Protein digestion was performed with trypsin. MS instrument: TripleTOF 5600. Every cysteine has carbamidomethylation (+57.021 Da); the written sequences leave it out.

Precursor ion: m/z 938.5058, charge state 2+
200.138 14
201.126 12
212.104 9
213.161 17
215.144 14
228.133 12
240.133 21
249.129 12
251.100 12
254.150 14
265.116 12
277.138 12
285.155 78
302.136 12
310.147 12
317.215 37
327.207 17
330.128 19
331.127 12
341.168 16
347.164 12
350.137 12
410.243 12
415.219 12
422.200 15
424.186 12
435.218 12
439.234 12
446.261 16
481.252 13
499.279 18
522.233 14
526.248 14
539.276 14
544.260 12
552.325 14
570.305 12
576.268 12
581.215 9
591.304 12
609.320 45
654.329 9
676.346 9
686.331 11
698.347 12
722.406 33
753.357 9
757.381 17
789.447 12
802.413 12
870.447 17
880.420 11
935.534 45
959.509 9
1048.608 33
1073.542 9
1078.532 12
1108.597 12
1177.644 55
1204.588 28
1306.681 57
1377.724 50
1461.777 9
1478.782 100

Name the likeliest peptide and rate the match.
GQVLTAEELNVLYEGIK (prob. 99%)

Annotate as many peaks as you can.
200.138 -> int(QV-CO) | 213.161 -> int(VL) | 228.133 -> int(QV) | 285.155 -> b3 | 302.136 -> int(TAE) | 317.215 -> y3 | 330.128 -> int(AEE) | 415.219 -> int(LTAE) | 446.261 -> y4 | 499.279 -> b5 | 591.304 -> y5-H2O | 609.320 -> y5 | 722.406 -> y6 | 935.534 -> y8 | 1048.608 -> y9 | 1177.644 -> y10 | 1306.681 -> y11 | 1377.724 -> y12 | 1478.782 -> y13

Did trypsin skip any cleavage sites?
None were missed.

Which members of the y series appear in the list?
y3, y4, y5, y6, y8, y9, y10, y11, y12 and y13.

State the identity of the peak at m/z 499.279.
For m/z 499.279, the assignment is b5: the first 5 residues (GQVLT), charge 1+.

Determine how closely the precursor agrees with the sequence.
The deviation from the calculated m/z of 938.5067 is -1.0 ppm.